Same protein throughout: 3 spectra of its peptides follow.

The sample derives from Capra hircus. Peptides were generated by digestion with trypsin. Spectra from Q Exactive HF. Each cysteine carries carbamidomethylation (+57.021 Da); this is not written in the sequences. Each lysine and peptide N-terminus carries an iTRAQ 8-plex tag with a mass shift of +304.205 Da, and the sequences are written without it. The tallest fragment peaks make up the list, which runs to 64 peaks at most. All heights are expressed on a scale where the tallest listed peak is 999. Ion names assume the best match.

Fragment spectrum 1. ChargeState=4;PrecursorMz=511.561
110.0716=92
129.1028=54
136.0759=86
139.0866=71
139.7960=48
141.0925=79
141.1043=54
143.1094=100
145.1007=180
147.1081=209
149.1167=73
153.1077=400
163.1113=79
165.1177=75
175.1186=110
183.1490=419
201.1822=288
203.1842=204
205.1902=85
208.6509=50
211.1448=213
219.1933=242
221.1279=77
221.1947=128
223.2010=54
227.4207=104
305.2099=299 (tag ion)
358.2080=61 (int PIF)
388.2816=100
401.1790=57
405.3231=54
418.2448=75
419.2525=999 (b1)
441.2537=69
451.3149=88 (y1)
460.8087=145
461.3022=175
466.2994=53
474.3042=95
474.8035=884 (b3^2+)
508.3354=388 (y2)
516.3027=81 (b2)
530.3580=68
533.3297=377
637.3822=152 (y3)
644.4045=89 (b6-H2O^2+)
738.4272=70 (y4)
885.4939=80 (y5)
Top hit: NPKPIFTEGK
Confidence: 99%
Not ruled out: n/a

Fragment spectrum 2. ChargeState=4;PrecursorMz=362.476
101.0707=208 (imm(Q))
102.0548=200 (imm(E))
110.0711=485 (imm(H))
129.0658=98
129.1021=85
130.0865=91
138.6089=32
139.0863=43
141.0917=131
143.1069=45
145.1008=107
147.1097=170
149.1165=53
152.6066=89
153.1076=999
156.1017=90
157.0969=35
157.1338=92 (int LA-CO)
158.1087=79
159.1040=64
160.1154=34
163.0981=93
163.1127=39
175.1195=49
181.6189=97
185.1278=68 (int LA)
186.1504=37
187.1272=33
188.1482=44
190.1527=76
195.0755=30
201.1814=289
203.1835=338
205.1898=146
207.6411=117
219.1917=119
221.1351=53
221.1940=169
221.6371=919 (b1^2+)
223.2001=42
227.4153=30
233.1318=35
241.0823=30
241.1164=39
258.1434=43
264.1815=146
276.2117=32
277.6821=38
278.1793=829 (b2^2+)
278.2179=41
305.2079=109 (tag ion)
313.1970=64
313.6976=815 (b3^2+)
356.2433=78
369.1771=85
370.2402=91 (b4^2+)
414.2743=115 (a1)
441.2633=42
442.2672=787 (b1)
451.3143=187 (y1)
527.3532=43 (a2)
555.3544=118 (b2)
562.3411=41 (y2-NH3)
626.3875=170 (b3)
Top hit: HLAIEQK
Confidence: 85%
Not ruled out: anything else (prob. 15%)

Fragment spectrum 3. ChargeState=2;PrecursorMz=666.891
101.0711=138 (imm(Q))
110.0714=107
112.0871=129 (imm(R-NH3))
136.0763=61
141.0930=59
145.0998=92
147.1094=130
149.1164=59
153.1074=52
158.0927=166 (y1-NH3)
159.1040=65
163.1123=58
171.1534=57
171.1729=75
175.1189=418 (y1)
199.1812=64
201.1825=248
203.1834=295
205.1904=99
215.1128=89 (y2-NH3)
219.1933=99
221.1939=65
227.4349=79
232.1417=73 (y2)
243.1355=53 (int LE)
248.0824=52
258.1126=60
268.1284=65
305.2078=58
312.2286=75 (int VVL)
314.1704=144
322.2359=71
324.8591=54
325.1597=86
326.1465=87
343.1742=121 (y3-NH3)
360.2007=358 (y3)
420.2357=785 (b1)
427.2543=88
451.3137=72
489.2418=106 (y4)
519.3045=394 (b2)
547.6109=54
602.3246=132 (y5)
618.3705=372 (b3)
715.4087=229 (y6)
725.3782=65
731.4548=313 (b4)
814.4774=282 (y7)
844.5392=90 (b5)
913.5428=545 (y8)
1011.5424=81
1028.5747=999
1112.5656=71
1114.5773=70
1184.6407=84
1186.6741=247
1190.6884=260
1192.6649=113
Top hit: DVVLLEQGR
Confidence: 99%
Not ruled out: n/a

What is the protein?
Pyruvate dehydrogenase phosphatase regulatory subunit, mitochondrial (PDPR, A0A452EW56).

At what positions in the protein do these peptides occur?
DVVLLEQGR (67-75), HLAIEQK (93-99), NPKPIFTEGK (307-316).

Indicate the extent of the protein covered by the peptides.
Coverage by residue: 26 of 891 (3%).